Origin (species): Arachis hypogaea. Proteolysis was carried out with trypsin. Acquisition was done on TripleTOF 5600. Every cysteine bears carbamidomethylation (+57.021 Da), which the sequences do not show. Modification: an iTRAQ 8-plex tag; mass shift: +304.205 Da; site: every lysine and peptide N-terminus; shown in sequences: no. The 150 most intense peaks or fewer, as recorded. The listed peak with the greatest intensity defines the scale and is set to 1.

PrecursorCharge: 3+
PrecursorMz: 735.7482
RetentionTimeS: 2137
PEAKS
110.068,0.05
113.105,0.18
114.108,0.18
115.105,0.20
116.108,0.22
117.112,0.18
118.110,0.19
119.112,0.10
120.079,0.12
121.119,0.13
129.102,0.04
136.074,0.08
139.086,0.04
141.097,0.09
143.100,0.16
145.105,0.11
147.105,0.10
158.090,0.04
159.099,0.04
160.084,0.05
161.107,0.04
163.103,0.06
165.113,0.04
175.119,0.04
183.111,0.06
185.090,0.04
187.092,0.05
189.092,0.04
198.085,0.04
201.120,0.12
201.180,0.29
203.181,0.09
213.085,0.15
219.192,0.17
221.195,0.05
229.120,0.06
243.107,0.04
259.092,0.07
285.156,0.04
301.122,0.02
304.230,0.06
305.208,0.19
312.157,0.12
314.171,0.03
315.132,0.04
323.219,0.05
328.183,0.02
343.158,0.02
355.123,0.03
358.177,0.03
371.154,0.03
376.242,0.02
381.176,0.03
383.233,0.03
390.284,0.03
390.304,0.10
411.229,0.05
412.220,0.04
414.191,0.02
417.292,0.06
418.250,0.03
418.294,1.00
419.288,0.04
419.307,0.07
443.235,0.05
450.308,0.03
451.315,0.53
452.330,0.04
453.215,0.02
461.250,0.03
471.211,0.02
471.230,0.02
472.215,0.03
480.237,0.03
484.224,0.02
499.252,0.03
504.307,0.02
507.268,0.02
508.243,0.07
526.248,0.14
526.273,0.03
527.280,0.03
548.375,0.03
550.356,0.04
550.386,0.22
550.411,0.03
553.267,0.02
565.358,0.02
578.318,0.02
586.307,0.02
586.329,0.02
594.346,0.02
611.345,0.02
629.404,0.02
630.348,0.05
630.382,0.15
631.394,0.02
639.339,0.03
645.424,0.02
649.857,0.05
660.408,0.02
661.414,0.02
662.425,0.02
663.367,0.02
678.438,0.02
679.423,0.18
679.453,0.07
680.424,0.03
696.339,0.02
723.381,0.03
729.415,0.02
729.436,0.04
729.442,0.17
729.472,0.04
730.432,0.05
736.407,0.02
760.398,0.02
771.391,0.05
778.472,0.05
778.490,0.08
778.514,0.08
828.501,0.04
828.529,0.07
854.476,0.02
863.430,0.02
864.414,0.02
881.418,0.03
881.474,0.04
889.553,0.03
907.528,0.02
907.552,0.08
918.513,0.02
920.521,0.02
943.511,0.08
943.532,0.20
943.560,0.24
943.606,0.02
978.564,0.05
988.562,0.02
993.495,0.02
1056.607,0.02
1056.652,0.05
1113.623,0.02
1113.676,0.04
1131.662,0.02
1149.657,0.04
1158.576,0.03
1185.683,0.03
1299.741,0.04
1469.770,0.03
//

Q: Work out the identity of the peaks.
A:
m/z 451.315: y1
m/z 550.386: y2
m/z 679.423: y3
m/z 778.490: y4
m/z 907.552: y5
m/z 978.564: y6
m/z 1149.657: y8
m/z 418.294: b1
m/z 630.382: b3
m/z 729.442: b4
m/z 828.501: b5
m/z 943.532: b6
m/z 1056.607: b7
m/z 1113.623: b8
m/z 661.414: y3-H2O
m/z 390.304: a1
m/z 243.107: int(GNA)
m/z 285.156: int(LGN)
m/z 314.171: int(DVV)
m/z 328.183: int(VDL)
m/z 526.248: int(PDVVD)
m/z 305.208: tag ion
m/z 113.105: tag reporter
m/z 114.108: tag reporter
m/z 115.105: tag reporter
m/z 116.108: tag reporter
m/z 117.112: tag reporter
m/z 118.110: tag reporter
m/z 119.112: tag reporter
m/z 121.119: tag reporter
m/z 680.424: y3 isotope

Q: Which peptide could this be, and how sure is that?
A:
* IPDVVDLGNAEVEVK | 99%

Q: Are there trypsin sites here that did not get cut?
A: Missed cleavages: none.

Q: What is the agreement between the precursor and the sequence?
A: Theoretical m/z 735.7577; mass error -13.0 ppm.

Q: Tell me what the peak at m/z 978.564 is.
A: The ion y6 gives the peak at m/z 978.564; it corresponds to the last 6 residues (AEVEVK), charge 1+.

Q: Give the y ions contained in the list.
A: y1, y2, y3, y4, y5, y6 and y8.